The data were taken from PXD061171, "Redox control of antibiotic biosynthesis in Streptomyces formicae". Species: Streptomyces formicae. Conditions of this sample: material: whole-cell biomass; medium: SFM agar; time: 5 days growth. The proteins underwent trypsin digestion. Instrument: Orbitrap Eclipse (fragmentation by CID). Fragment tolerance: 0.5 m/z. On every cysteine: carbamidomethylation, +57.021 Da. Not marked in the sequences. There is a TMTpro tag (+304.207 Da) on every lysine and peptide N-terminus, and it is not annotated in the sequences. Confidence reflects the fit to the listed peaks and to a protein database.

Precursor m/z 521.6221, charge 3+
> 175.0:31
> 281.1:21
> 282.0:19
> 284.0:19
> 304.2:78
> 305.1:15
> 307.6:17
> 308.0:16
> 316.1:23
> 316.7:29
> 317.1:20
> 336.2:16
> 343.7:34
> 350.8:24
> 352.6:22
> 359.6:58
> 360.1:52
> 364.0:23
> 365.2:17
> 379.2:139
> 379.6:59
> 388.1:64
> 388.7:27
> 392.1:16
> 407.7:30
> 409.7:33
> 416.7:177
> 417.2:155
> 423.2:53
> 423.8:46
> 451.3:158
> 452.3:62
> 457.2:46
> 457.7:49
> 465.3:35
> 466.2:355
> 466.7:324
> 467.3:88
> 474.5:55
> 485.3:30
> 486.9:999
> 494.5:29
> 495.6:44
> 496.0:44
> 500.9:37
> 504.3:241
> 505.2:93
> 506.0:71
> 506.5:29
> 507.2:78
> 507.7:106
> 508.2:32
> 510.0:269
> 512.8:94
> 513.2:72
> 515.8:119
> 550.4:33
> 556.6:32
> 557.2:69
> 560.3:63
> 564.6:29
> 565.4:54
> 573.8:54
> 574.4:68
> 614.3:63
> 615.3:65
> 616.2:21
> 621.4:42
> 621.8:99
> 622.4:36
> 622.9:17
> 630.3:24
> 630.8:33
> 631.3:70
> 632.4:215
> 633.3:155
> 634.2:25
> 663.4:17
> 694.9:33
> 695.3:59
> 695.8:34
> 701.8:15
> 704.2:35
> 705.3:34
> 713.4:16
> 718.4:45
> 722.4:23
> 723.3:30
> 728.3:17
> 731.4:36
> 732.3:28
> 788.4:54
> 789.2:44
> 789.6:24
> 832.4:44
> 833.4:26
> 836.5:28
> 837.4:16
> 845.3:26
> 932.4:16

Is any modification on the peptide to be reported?
Negative.

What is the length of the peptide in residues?
It has 13 residues.

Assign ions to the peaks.
b8 2+ at 466.2, y4 at 504.3, y5 at 632.4, b7 2+ at 416.7, y3 at 417.2, b6-H2O 2+ at 379.2, precursor-H2O 3+ at 515.8, b11-H2O 2+ or b11-NH3 2+ at 621.8, y4 iso1 at 505.2, y2 at 304.2, b4 at 631.3, b3 at 560.3, y7 at 788.4, y8 2+ at 423.2, b5 at 718.4, b7 at 832.4, y6 at 731.4, y1 at 175.0, b7 iso1 at 833.4

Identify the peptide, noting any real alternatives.
SPAASGGVQSLER (prob. 99%)

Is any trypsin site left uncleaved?
Zero missed sites.